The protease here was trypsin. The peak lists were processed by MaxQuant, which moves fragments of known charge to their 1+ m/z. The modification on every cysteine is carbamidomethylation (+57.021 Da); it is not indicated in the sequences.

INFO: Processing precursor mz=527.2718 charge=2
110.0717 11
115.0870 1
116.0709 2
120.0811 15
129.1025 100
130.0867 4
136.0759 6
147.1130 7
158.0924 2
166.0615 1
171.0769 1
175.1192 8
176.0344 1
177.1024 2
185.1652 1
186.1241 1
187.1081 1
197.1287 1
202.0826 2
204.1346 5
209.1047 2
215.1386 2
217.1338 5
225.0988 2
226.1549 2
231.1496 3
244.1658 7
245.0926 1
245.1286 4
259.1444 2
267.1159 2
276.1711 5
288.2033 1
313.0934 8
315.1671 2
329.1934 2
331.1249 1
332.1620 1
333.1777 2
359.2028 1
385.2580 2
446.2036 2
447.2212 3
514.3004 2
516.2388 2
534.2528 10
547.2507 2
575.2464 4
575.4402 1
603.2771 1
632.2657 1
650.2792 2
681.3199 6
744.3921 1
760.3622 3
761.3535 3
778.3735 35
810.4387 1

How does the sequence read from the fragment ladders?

At charge 2+, a precursor m/z of 527.2718 gives a neutral mass of 1052.529 Da.

y series, C-terminal end first, starting from the mass of water plus a proton (19.018):
y1 147.1130: +128.0952 = K
y2 204.1346: +57.0216 = G
y3 333.1777: +129.0431 = E
y4 447.2212: +114.0435 = N
y5 534.2528: +87.0316 = S
y6 681.3199: +147.0671 = F
y7 778.3735: +97.0536 = P
Last y ion to whole peptide (MH+): 275.16 = a gap that could be F + K

Partial sequence: [275.16 Da]PFSNEGK.

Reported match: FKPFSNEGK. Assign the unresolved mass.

Gap 275.16 -> FK (275.163)
Calculated mass 1052.529 Da; observed 1052.529 Da.

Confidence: 0.99
Assignments:
  147.1130 y1 +K
  204.1346 y2 +G
  333.1777 y3 +E
  447.2212 y4 +N
  534.2528 y5 +S
  681.3199 y6 +F
  778.3735 y7 +P
  276.1711 b2 +FK
  129.1025 y1-H2O
  130.0867 y1-NH3
  186.1241 y2-H2O
  187.1081 y2-NH3
  315.1671 y3-H2O
  516.2388 y5-H2O
  332.1620 y6-H2O(2+)
  760.3622 y7-H2O
  761.3535 y7-NH3
  259.1444 b2-NH3
  331.1249 internal-SNE
  446.2036 internal-PFSN
  575.2464 internal-PFSNE
  632.2657 internal-PFSNEG
  120.0811 imm. F